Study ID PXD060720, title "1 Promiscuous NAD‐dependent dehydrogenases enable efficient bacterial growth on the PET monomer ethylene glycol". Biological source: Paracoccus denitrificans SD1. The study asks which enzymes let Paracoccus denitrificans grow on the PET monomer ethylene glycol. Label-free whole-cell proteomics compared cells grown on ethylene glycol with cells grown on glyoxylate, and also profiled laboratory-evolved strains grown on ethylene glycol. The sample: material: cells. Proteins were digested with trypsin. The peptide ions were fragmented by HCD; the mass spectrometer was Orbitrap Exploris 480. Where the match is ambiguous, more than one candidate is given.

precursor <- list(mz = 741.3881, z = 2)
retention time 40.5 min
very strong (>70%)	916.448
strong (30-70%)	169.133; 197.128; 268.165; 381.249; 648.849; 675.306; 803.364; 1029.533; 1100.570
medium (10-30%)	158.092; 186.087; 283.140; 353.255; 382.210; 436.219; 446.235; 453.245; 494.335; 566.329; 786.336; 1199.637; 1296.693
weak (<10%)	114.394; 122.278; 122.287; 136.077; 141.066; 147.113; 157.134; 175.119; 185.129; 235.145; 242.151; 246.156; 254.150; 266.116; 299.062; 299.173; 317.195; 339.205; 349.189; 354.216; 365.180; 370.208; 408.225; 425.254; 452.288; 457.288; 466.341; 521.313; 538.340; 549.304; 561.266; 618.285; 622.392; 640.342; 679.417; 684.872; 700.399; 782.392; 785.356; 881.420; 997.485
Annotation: {"175.119": "y1 +R", "246.156": "y2 +A", "317.195": "y3 +A", "446.235": "y4 +E", "561.266": "y5 +D", "618.285": "y6 +G", "675.306": "y7 +G", "803.364": "y8 +Q", "916.448": "y9 +I", "1029.533": "y10 +I", "1100.570": "y11 +A", "1199.637": "y12 +V", "1296.693": "y13 +P", "648.849": "y13^2", "186.087": "b2 +NA", "283.140": "b3 +P", "382.210": "b4 +V", "453.245": "b5 +A", "566.329": "b6 +I", "679.417": "b7 +I", "785.356": "y8-18", "786.336": "y8-17", "640.342": "y13-17^2", "266.116": "b3-17", "365.180": "b4-17", "436.219": "b5-17", "549.304": "b6-17", "158.092": "a2", "354.216": "a4", "425.254": "a5", "157.134": "int. AI-28", "169.133": "int. PV-28", "185.129": "int. AI", "197.128": "int. PV", "242.151": "int. IQ", "268.165": "int. APV", "299.173": "int. IQG", "339.205": "int. APVA", "381.249": "int. PVAI", "494.335": "int. PVAII", "622.392": "int. PVAIIQ"}
Assignment: NAPVAIIQGGDEAAR - 0.99
Molecular formula: C62H104N20O22; Monoisotopic mass: 1480.7634 Da; Error: -1.2 ppm; Share of listed intensity explained: 92%; Bond coverage: 13 of 14; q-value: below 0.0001; Order taken from the database: N1-A2